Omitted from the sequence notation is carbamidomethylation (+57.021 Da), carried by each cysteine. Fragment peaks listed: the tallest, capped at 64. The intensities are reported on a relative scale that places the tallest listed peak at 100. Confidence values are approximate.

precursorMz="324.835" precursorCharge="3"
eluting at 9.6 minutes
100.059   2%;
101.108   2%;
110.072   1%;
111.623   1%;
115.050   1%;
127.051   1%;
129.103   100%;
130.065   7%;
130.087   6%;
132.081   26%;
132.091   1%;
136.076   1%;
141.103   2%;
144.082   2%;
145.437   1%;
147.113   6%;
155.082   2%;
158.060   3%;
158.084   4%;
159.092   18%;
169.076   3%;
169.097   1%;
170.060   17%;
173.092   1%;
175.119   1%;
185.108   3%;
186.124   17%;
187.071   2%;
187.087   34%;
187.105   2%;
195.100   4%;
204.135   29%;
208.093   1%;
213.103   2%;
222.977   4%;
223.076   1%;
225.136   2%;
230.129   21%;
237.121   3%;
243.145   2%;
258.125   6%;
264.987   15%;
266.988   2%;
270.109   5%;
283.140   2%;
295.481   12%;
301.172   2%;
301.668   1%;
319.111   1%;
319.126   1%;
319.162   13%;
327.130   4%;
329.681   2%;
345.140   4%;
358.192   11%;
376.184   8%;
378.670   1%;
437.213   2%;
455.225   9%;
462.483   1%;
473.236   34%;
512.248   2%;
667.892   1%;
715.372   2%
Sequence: AWGGKPGN(deam)GK (high)
Cleavages seen: 8 of 9
Explained peaks: 101.108: K immonium, 129.103: y1-H2O, 130.087: y1-NH3, 147.113: y1, 159.092: W immonium, 186.124: y2-H2O, 187.105: y2-NH3, 204.135: y2, 230.129: a2, 237.121: y5(2+), 243.145: internal GGK, 258.125: b2, 270.109: internal PGN(deam), 301.172: y6(2+), 319.162: y3, 327.130: internal PGN(deam)G, 329.681: y7(2+), 358.192: y8(2+), 376.184: y4, 473.236: y5, 715.372: y8

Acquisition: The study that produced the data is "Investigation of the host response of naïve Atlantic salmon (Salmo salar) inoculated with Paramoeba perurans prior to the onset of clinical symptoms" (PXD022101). This sample is of Salmo salar origin. Conditions of this sample: material: blood serum. Digestion enzyme: trypsin. Mass spectrometer Q Exactive, fragmentation HCD.